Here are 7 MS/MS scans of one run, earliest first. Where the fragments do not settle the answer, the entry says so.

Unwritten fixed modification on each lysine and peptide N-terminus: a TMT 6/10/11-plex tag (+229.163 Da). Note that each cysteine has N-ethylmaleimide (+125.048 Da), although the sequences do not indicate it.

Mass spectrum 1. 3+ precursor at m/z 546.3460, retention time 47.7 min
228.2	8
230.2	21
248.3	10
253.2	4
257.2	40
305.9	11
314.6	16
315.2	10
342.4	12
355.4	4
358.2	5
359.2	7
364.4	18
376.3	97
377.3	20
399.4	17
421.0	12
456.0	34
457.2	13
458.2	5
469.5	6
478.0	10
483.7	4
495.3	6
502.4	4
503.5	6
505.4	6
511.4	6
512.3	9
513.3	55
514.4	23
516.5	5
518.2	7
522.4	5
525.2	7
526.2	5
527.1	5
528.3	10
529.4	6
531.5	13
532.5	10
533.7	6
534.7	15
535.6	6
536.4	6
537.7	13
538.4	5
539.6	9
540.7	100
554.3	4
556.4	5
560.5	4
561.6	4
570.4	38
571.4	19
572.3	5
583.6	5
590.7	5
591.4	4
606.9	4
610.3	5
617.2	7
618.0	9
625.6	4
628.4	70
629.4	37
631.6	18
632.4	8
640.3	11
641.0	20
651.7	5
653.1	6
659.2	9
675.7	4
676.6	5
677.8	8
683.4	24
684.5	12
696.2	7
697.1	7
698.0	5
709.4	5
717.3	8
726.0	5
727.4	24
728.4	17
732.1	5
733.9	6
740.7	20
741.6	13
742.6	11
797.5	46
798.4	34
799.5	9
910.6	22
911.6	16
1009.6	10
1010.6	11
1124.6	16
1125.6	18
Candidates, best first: {"QVIINLVN(+0.98)HK": 0.99}
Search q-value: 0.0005
Precursor neutral mass: 1636.016 Da
Interpreted peaks: 376.3 y1; 628.4 y3; 513.3 y2; 797.5 b5; 257.2 y2++; 570.4 b3; 629.4 y3 iso1; 456.0 b6++; 683.4 b4; 727.4 y4; 514.4 y2 iso1; 910.6 b6; 377.3 y1 iso1; 631.6 b9++; 364.4 y4++; 399.4 b5++; 1124.6 b8; 684.5 b4 iso1; 421.0 y5++; 640.3 y9++; 1009.6 b7; 478.0 y6++; 359.2 y1-NH3; 505.4 b7++; 495.3 y2-H2O; 610.3 y3-H2O; 709.4 y4-H2O; 358.2 b1

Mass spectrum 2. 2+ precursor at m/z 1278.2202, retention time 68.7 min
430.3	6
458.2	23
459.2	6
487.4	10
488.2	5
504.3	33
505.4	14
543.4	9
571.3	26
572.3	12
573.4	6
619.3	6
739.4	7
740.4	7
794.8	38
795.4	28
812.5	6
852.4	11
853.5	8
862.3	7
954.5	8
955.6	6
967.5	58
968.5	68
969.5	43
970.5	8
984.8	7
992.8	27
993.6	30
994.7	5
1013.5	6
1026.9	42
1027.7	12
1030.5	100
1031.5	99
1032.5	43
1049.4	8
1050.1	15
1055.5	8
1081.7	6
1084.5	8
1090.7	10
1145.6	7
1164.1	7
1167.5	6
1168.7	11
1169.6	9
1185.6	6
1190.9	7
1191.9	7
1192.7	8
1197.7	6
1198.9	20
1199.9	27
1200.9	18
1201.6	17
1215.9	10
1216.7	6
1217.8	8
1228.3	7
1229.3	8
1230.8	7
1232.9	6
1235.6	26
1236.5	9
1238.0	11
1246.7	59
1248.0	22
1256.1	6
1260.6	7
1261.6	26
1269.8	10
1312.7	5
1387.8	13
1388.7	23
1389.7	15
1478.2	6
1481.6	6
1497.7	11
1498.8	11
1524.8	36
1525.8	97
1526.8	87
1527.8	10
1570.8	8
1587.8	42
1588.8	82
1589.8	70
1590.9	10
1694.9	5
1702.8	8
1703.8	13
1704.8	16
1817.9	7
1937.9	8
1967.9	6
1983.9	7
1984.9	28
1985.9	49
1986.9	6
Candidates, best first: {"CIPALDSLKPANEDQK at M+1": 0.99}
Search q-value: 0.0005
Precursor neutral mass: 2554.426 Da (M+1 peak)
Interpreted peaks: 1030.5 y7; 968.5 b13++; 967.5 b6; 1587.8 y10; 794.8 y10++; 1524.8 b9; 504.3 y2; 992.8 y14++; 571.3 b2; 458.2 b1; 505.4 y2 iso1; 1387.8 y8; 572.3 b2 iso1; 852.4 b5; 543.4 a2; 1570.8 y10-NH3; 1702.8 y11; 862.3 y5; 739.4 b4; 1167.5 b8; 430.3 a1; 1013.5 y7-NH3; 459.2 b1 iso1; 619.3 y3

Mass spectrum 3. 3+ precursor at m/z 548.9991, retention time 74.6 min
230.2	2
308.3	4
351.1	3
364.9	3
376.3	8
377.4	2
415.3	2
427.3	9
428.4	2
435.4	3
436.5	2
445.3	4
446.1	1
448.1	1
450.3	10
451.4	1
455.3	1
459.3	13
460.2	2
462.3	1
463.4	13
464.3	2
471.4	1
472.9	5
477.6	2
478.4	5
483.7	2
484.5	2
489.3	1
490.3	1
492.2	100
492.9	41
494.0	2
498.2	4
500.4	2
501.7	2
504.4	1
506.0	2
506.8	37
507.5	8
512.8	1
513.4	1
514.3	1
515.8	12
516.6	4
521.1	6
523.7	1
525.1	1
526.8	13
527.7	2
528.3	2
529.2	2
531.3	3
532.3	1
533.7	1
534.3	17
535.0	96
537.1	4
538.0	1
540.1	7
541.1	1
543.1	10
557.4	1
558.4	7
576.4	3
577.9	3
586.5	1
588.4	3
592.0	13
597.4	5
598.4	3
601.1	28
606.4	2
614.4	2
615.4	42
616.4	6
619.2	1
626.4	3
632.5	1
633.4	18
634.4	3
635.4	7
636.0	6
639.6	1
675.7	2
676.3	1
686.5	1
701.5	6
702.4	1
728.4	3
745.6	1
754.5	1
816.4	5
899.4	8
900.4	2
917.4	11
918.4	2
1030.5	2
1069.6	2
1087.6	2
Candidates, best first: {"MVAGLDTIGLS(-18.01)K": 0.50, "anything else": 0.50}
Precursor neutral mass: 1643.975 Da
Interpreted peaks: 615.4 y4; 506.8 b8-H2O++; 601.1 b10++; 592.0 b10-H2O++; 459.3 b7++; 515.8 b8++; 917.4 b7; 543.1 parent-H2O+++; 450.3 b7-H2O++; 427.3 y2-H2O; 376.3 y1; 635.4 b11++; 558.4 y3; 616.4 y4 iso1; 701.5 b5; 597.4 y4-H2O; 472.9 y7++; 816.4 b6; 445.3 y2; 308.3 y4++; 531.3 b3; 588.4 b4; 728.4 y5; 918.4 b7 iso1; 529.2 y8++; 415.3 y6++; 428.4 y2-H2O iso1; 377.4 y1 iso1; 532.3 b3 iso1; 446.1 y2 iso1; 702.4 b5 iso1

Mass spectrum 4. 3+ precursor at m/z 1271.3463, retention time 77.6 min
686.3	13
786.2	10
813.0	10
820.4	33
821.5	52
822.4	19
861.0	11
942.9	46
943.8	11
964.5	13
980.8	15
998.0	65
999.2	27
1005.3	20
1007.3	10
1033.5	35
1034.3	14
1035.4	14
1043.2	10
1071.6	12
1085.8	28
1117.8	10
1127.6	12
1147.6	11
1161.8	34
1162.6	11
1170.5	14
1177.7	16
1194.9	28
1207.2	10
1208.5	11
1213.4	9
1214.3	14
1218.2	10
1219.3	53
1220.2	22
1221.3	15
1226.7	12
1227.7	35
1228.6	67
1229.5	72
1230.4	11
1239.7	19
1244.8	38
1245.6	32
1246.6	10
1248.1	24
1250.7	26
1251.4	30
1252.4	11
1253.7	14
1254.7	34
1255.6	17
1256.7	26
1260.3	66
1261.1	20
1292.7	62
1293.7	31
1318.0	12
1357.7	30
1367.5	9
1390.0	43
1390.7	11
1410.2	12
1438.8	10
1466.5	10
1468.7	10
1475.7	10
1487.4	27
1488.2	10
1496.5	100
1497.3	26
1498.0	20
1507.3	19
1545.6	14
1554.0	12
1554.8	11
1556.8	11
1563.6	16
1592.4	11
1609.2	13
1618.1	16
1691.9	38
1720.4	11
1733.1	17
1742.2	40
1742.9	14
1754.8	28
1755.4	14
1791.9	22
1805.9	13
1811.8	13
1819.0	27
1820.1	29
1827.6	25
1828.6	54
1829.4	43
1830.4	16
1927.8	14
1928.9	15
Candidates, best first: {"VTFQDKDYTIEEIEAGRLPNPHLGPVEER at M+1": 0.98}
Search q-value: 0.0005
Precursor neutral mass: 3811.017 Da (M+1 peak)
Interpreted peaks: 1496.5 y24++; 1260.3 y22++; 998.0 y24+++ or y18-H2O++; 1292.7 b7; 821.5 y15++; 942.9 y17++; 1390.0 b20++; 1742.2 y28++; 1244.8 y11; 1691.9 y27++; 1227.7 b17++; 1033.5 y9; 1161.8 y28+++; 820.4 b5; 1293.7 b7 iso1; 1357.7 y12; 1085.8 b14++; 1819.0 b28++; 1507.3 b22++; 1618.1 y26++; 1177.7 b6; 1563.6 b23++; 1034.3 y9 iso1; 964.5 b12++; 686.3 y6; 1554.0 y25++; 1071.6 y19++; 1556.8 b9; 1147.6 y10; 1007.3 y18++; 786.2 y14++ or y21+++

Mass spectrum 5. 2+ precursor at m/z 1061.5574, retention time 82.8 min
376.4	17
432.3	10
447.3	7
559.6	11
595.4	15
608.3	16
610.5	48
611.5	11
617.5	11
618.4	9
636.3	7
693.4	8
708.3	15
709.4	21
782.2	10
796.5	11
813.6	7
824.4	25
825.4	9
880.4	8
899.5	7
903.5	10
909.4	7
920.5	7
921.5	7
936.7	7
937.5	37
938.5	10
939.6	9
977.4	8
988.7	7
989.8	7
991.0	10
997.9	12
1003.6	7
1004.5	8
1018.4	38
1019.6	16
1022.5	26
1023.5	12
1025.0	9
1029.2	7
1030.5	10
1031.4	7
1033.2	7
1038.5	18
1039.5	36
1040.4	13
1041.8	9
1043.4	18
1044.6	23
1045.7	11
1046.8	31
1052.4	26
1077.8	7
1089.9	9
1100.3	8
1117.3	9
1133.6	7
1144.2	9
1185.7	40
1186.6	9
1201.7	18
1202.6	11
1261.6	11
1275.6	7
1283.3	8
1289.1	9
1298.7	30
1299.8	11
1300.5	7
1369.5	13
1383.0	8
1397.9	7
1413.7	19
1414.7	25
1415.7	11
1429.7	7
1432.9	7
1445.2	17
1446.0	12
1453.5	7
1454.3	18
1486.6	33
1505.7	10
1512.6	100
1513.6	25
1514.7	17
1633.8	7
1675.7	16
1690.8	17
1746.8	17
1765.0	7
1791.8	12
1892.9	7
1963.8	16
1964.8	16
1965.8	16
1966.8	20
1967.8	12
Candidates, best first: {"TTGFGMIYDSLD(-18.01)YAK": 0.70, "TTGFGMIYDS(-18.01)LDYAK": 0.10, "TTGFGMIYD(-18.01)SLDYAK": 0.10}
The peaks do not settle the modification site.
Precursor neutral mass: 2121.100 Da
Interpreted peaks for the first candidate: 1512.6 b12; 610.5 y3; 1185.7 y8; 937.5 b7; 1486.6 y11; 1298.7 y9; 1052.4 parent-H2O++; 1022.5 y7; 1513.6 b12 iso1; 824.4 b6; 1690.8 y13; 376.4 y1; 1746.8 b14; 1675.7 b13; 608.3 a4; 1023.5 y7 iso1; 1791.8 y14; 611.5 y3 iso1; 1299.8 y9 iso1; 796.5 a6; 938.5 b7 iso1; 432.3 b2; 1186.6 y8 iso1; 825.4 b6 iso1; 1004.5 y7-H2O; 693.4 b5; 1429.7 y10; 636.3 b4; 1633.8 y12; 920.5 b7-NH3; 447.3 y2

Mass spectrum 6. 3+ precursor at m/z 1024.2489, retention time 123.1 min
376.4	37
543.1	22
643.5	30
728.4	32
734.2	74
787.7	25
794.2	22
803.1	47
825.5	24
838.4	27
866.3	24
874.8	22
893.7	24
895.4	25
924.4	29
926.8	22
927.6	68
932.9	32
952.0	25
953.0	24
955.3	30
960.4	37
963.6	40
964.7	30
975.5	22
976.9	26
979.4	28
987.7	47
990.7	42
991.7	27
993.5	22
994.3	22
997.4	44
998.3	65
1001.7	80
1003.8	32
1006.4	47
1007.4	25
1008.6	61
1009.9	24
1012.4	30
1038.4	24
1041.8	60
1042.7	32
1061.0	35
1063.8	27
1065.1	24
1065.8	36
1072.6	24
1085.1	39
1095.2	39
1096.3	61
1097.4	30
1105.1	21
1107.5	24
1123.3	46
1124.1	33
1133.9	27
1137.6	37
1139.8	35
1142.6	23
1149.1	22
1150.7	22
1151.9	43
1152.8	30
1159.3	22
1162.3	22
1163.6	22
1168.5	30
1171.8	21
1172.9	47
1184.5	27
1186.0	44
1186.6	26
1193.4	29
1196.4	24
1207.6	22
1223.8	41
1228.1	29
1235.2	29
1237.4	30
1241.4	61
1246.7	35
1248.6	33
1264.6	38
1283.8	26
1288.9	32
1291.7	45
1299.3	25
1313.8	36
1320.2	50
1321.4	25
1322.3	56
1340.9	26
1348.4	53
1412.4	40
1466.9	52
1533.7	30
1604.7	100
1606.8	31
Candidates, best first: {"Q(+0.98)QGPSPPGVQLDVAPQSLNPEVLLK": 0.80, "QQ(+0.98)GPSPPGVQLDVAPQSLNPEVLLK": 0.15}
The peaks do not settle the modification site.
Precursor neutral mass: 3069.725 Da
Interpreted peaks for the first candidate: 1604.7 b14; 927.6 y6; 1041.8 y7; 1348.4 b24++; 1466.9 y11; 803.1 b14++; 1291.7 b23++; 997.4 y16++; 1186.0 b21++; 1264.6 y22++; 376.4 y1; 728.4 b5; 932.9 y15++; 1042.7 y7 iso1; 1533.7 b13; 1235.2 b22++; 979.4 b8; 1063.8 b19-H2O++; 1072.6 b19++; 825.5 b6

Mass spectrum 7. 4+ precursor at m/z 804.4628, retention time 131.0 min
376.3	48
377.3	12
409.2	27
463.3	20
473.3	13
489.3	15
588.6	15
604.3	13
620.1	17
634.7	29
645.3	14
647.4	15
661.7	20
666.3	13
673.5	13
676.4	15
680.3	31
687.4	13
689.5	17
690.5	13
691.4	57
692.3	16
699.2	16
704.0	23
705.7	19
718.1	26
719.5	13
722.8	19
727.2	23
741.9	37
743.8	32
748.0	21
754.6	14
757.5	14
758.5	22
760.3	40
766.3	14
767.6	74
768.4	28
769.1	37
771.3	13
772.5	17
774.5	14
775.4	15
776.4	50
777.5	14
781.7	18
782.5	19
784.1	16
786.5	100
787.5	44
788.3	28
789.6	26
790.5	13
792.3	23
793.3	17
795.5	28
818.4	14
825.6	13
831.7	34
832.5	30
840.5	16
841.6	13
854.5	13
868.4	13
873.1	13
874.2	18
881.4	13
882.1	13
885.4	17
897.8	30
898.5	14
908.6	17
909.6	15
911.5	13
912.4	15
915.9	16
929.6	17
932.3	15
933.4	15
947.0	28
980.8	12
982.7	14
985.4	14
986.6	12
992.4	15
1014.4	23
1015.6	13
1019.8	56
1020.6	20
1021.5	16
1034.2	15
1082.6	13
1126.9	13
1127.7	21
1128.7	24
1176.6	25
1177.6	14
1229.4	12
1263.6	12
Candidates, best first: {"DVPVGSIICITVEKPQDIEAFK at M+1": 0.60, "anything else": 0.40}
Precursor neutral mass: 3213.822 Da (M+1 peak)
Interpreted peaks: 767.6 b12-H2O++ or y9++; 1019.8 b14++; 776.4 b12++; 376.3 y1; 1176.6 y8; 932.3 y12++; 1177.6 y8 iso1; 377.3 y1 iso1

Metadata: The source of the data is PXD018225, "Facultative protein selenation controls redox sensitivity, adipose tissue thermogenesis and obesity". Taxon: Mus musculus. The protease here was trypsin. The peptide ions were fragmented by CID; the mass spectrometer was LTQ Orbitrap Velos. Low-resolution MS/MS; allow 0.5 m/z on fragment masses.